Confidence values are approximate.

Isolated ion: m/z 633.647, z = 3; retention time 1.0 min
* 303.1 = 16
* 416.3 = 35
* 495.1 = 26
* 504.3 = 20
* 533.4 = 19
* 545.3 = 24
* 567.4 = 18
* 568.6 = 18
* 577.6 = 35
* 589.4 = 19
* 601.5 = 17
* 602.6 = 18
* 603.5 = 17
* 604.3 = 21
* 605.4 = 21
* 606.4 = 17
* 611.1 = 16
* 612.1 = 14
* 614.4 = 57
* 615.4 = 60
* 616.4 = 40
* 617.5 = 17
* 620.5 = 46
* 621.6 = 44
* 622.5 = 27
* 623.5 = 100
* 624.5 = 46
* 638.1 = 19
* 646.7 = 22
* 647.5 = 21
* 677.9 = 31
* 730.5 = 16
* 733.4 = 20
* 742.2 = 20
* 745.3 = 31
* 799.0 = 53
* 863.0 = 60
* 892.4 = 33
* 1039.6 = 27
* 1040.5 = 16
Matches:
1. HNESVAPNSAFLSELQR, 99%
Mods: none
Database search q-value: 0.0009
Residues whose order the peaks leave open: H1-V5, P7-A10, L12-S13
Peak identities: {"303.1": "y2", "416.3": "y3", "504.3": "b10^2+", "545.3": "y4", "567.4": "b5", "577.6": "b11^2+", "638.1": "b6", "677.9": "b13^2+", "733.4": "b14-H2O^2+", "742.2": "b14^2+", "745.3": "y6", "799.0": "b15^2+", "863.0": "b16^2+", "892.4": "y7"}

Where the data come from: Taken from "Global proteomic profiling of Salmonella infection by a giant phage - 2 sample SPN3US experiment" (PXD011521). Proteolysis: trypsin. Measured on LTQ Orbitrap Velos. The fragment scans are low resolution (about ±0.5 m/z).